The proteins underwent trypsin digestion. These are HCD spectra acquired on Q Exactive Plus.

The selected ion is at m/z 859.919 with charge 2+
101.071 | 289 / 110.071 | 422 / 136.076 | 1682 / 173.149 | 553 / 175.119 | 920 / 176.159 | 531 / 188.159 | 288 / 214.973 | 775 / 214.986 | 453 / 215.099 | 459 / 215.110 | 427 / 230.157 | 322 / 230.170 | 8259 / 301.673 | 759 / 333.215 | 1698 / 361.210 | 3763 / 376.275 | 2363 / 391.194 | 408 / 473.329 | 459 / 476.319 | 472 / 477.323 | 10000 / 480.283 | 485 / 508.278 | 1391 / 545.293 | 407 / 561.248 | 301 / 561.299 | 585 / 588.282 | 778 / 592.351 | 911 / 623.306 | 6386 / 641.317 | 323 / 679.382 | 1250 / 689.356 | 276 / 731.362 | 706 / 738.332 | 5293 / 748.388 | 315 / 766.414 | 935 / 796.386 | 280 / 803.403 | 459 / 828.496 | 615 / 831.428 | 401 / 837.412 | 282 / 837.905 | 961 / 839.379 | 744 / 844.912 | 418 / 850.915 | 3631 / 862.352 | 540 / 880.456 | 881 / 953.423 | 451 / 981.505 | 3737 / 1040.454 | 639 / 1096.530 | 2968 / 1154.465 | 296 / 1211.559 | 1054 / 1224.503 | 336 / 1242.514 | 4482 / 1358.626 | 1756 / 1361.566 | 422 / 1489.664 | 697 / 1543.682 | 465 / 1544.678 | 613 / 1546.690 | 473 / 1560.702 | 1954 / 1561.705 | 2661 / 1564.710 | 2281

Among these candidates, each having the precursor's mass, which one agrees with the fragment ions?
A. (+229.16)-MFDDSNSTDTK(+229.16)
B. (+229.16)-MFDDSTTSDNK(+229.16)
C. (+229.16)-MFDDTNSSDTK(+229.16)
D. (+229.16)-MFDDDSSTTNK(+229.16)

The answer is C, (+229.16)-MFDDTNSSDTK(+229.16).

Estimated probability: 0.99
Annotation:
230.170 → intact tag
333.215 → a1
361.210 → b1
376.275 → y1
477.323 → y2
480.283 → a2
508.278 → b2
592.351 → y3
623.306 → b3
679.382 → y4
738.332 → b4
766.414 → y5
839.379 → b5
850.915 → precursor-H2O^2
880.456 → y6
953.423 → b6
981.505 → y7
1040.454 → b7
1096.530 → y8
1211.559 → y9
1224.503 → b9-H2O
1242.514 → b9
1358.626 → y10